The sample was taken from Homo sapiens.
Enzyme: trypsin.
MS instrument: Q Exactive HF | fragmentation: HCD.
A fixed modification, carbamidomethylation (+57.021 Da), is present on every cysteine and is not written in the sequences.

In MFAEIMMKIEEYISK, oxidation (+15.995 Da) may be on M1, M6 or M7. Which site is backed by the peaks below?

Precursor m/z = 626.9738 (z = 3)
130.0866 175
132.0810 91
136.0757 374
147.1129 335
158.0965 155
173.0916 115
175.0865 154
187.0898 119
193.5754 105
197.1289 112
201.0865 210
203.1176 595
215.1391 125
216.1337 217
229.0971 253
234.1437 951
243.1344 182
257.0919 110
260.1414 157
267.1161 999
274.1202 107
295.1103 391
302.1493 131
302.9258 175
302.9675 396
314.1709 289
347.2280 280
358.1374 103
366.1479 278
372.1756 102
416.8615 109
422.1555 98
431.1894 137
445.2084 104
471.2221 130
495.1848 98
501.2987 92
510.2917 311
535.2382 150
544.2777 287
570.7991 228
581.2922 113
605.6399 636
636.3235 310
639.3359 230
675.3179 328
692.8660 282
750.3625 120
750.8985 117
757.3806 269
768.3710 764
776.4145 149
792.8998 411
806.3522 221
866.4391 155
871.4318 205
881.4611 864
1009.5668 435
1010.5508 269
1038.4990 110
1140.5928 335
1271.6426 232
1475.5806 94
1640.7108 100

M1 accounts for b2 at 295.1103, y10²⁺ at 636.3235 and y13²⁺ at 792.8998, which M6 cannot do. Localization to M1 is in line with b2 at 295.1103, y13²⁺ at 792.8998 and y9 at 1140.5928; localization to M7 is not. With the modification at M1, the peptide reads M[Oxidation]FAEIMMKIEEYISK.

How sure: 99%
Peaks accounted for:
* 267.1161 = a2
* 234.1437 = y2
* 881.4611 = y7
* 768.3710 = y6
* 605.6399 = prec-CH4SO³⁺
* 1009.5668 = y8
* 792.8998 = y13²⁺
* 295.1103 = b2
* 136.0757 = imm Y
* 1140.5928 = y9
* 147.1129 = y1
* 675.3179 = b6-CH4SO
* 510.2917 = y4
* 636.3235 = y10²⁺
* 314.1709 = int. AEI
* 544.2777 = b5-CH4SO
* 692.8660 = y11²⁺
* 347.2280 = y3
* 366.1479 = b3
* 757.3806 = y12²⁺
* 1271.6426 = y10
* 639.3359 = y5
* 570.7991 = y9²⁺
* 806.3522 = b7-CH4SO
* 216.1337 = y2-H2O
* 201.0865 = int. AE
* 243.1344 = int. EI
* 130.0866 = y1-NH3
* 260.1414 = int. MK
* 866.4391 = y14²⁺
* 535.2382 = int. IEEY
* 431.1894 = b4-CH4SO
* 302.1493 = b3-CH4SO
* 215.1391 = int. EI-CO
* 750.3625 = y6-H2O
* 173.0916 = int. AE-CO
* 445.2084 = int. AEIM
* 372.1756 = int. IEE
* 495.1848 = b4
* 422.1555 = int. EEY